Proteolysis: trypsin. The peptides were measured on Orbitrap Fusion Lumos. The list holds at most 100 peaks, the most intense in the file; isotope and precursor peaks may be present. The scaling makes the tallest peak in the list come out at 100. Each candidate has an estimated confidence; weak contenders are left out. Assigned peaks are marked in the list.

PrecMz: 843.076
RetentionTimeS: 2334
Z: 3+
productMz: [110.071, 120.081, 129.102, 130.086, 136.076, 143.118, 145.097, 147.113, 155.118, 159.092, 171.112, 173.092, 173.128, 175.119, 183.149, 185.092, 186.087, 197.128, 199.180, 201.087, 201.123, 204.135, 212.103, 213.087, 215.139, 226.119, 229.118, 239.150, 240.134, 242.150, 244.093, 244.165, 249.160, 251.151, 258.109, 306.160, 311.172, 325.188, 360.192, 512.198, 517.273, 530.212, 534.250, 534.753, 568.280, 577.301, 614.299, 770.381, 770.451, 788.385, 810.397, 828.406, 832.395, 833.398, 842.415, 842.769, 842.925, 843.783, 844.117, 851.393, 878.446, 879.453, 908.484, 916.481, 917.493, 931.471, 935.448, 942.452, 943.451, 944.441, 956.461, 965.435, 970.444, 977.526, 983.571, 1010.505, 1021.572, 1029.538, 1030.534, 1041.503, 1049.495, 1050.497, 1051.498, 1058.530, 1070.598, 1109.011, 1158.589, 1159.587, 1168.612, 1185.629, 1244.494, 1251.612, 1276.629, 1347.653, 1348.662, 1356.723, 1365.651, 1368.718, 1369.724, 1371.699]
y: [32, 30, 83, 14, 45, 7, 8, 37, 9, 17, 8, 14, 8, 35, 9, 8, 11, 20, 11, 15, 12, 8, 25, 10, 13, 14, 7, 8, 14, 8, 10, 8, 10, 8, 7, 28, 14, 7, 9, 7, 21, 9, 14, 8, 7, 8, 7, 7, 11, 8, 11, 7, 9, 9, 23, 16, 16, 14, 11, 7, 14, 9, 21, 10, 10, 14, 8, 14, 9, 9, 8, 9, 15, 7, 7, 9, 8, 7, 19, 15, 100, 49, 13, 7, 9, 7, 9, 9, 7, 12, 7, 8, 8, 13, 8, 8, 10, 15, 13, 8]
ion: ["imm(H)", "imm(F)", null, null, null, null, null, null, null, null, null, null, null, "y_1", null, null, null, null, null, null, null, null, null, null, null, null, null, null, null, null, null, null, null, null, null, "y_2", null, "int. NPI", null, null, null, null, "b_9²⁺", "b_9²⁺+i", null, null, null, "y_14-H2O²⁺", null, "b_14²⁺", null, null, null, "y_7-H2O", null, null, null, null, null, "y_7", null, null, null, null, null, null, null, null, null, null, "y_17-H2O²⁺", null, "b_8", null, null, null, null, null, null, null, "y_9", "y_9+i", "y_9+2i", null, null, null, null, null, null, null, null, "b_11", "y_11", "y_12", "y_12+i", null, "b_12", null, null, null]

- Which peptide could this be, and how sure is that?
  AKNHFEENPIANIPTESITDMR, near certain, 99%